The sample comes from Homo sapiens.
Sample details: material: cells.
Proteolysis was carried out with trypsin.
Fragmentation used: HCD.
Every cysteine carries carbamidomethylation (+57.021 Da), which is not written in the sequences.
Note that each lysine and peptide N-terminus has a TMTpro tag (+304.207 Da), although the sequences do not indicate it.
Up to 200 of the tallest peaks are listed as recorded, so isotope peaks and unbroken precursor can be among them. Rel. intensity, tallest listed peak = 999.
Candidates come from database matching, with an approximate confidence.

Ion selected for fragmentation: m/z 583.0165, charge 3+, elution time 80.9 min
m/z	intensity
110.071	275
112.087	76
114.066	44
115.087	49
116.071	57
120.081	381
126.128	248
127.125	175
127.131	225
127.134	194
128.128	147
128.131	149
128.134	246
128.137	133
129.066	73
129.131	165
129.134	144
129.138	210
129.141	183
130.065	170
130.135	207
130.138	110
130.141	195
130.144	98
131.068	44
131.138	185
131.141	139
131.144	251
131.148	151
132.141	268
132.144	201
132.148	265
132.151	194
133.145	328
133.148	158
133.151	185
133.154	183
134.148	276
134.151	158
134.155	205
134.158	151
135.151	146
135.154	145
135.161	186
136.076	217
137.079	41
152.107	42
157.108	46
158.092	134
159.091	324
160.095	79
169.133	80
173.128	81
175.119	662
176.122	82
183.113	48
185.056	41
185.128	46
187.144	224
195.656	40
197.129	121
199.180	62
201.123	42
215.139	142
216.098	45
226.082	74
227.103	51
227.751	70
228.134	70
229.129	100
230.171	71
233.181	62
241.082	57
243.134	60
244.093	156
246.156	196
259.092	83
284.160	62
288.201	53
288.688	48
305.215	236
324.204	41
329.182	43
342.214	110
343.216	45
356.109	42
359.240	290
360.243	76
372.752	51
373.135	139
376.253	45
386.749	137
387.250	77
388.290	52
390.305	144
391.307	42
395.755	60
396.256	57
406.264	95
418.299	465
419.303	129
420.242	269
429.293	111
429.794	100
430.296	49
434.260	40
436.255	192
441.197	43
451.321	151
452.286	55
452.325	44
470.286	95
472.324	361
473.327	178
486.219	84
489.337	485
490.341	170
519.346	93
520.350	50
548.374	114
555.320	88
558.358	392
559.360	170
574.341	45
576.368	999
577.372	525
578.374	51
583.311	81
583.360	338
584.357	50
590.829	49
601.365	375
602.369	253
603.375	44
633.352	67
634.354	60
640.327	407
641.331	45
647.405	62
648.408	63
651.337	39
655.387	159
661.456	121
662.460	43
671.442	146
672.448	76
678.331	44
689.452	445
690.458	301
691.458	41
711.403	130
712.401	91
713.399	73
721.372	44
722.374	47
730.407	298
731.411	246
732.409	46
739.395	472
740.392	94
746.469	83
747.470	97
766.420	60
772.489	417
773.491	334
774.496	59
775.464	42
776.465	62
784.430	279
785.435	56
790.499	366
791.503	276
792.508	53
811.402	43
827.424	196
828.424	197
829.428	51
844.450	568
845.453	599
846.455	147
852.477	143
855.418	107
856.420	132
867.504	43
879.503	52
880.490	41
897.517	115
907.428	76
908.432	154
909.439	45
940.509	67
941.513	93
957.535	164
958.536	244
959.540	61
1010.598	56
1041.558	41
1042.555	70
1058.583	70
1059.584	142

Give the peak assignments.
y1 +R = 175.119, y2 +A = 246.156, y3 +L = 359.240, y4 +I = 472.324, y5 +E = 601.365, y6 +E = 730.407, y7 +N = 844.450, y8 +L = 957.535, y9 +T = 1058.583, b1 +I = 418.299, b2 +A = 489.337, b3 +S = 576.368, b4 +L = 689.452, b5 +T = 790.499, y1-H2O = 157.108, y1-NH3 = 158.092, y2-NH3 = 229.129, y3-NH3 = 342.214, y7-NH3 = 827.424, y8-NH3 = 940.509, y9-NH3 = 1041.558, b3-H2O = 558.358, b4-H2O = 671.442, b5-H2O = 772.489, a1 = 390.305, a3 = 548.374, a4 = 661.456, internal-SL-CO = 173.128, internal-SL-H2O = 183.113, internal-LA = 185.128, internal-LT-CO = 187.144, internal-LT-H2O = 197.129, internal-SL = 201.123, internal-LT = 215.139, internal-NE-CO = 216.098, internal-NE-H2O = 226.082, internal-LN = 228.134, internal-EE-H2O = 241.082, internal-EI = 243.134, internal-NE = 244.093, internal-EE = 259.092, internal-TLN = 329.182, internal-NEE = 373.135, internal-LNEE = 486.219, imm(R-NH3) = 112.087, intact tag = 305.215, tag reporter = 126.128, tag reporter = 127.125, tag reporter = 127.131, tag reporter = 127.134, tag reporter = 128.128, tag reporter = 128.131, tag reporter = 128.134, tag reporter = 128.137, tag reporter = 129.131, tag reporter = 129.134, tag reporter = 129.138, tag reporter = 129.141, tag reporter = 130.135, tag reporter = 130.138, tag reporter = 130.141, tag reporter = 130.144, tag reporter = 131.138, tag reporter = 131.141, tag reporter = 131.144, tag reporter = 131.148, tag reporter = 132.141, tag reporter = 132.144, tag reporter = 132.148, tag reporter = 132.151, tag reporter = 133.145, tag reporter = 133.148, tag reporter = 133.151, tag reporter = 133.154, tag reporter = 134.148, tag reporter = 134.151, tag reporter = 134.155, tag reporter = 134.158, tag reporter = 135.151, tag reporter = 135.154, tag reporter = 135.161, y1 isotope = 176.122, y3-NH3 isotope = 343.216, y3 isotope = 360.243, a1 isotope = 391.307, b1 isotope = 419.303, y4 isotope = 473.327, b2 isotope = 490.341, b3-H2O isotope = 559.360, b3 isotope = 577.372, b3 2nd isotope = 578.374, y5 isotope = 602.369, y5 2nd isotope = 603.375, a4 isotope = 662.460, b4-H2O isotope = 672.448, b4 isotope = 690.458, b4 2nd isotope = 691.458, y6 isotope = 731.411, y6 2nd isotope = 732.409, b5-H2O isotope = 773.491, b5-H2O 2nd isotope = 774.496, b5 isotope = 791.503, b5 2nd isotope = 792.508, y7-NH3 isotope = 828.424, y7-NH3 2nd isotope = 829.428, y7 isotope = 845.453, y7 2nd isotope = 846.455

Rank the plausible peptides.
IASLTLNEEILAR
Est. probability: 0.99

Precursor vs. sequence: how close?
Calculated m/z: 583.0143; error: +3.7 ppm.

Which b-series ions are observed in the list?
b1, b2, b3, b4 and b5.